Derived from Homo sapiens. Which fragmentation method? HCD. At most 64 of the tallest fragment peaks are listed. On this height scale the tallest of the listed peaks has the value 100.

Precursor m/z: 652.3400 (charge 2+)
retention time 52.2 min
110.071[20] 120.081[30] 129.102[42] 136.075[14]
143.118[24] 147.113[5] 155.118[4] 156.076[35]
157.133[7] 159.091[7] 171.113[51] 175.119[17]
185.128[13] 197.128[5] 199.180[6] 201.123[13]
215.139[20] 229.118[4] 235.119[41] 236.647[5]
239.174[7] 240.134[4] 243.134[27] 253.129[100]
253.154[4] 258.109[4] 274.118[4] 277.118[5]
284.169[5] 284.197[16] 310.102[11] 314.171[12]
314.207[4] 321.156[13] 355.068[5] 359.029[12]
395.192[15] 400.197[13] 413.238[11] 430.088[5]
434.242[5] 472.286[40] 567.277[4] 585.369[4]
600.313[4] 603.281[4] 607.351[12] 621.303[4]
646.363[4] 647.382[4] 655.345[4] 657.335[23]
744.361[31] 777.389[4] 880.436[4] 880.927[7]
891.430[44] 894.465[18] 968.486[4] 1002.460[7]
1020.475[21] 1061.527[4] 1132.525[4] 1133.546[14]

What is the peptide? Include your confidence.
VALEFSGSLFPH
Reliability: 0.99

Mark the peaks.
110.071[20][H immonium] 120.081[30][F immonium] 129.102[42][?] 136.075[14][?]
143.118[24][a2] 147.113[5][?] 155.118[4][?] 156.076[35][y1]
157.133[7][int. AL-CO] 159.091[7][?] 171.113[51][b2] 175.119[17][?]
185.128[13][int. AL] 197.128[5][?] 199.180[6][?] 201.123[13][int. SL]
215.139[20][int. LE-CO] 229.118[4][?] 235.119[41][y2-H2O] 236.647[5][?]
239.174[7][?] 240.134[4][?] 243.134[27][int. LE] 253.129[100][y2]
253.154[4][?] 258.109[4][?] 274.118[4][?] 277.118[5][int. EF]
284.169[5][?] 284.197[16][b3] 310.102[11][?] 314.171[12][int. ALE]
314.207[4][?] 321.156[13][?] 355.068[5][?] 359.029[12][?]
395.192[15][?] 400.197[13][y3] 413.238[11][b4] 430.088[5][?]
434.242[5][?] 472.286[40][?] 567.277[4][y10++] 585.369[4][?]
600.313[4][y5] 603.281[4][?] 607.351[12][?] 621.303[4][?]
646.363[4][?] 647.382[4][?] 655.345[4][?] 657.335[23][y6]
744.361[31][y7] 777.389[4][?] 880.436[4][?] 880.927[7][?]
891.430[44][y8] 894.465[18][?] 968.486[4][?] 1002.460[7][y9-H2O]
1020.475[21][y9] 1061.527[4][?] 1132.525[4][?] 1133.546[14][y10]

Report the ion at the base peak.
m/z 253.129 is due to y2, that is, the last 2 residues (PH), charge 1+.

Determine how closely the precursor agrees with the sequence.
The m/z calculates to 652.3377, so the error is +3.5 ppm.

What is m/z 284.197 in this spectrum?
At m/z 284.197 the ion is b3, which denotes the first 3 residues (VAL), charge 1+.

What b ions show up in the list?
b2, b3 and b4.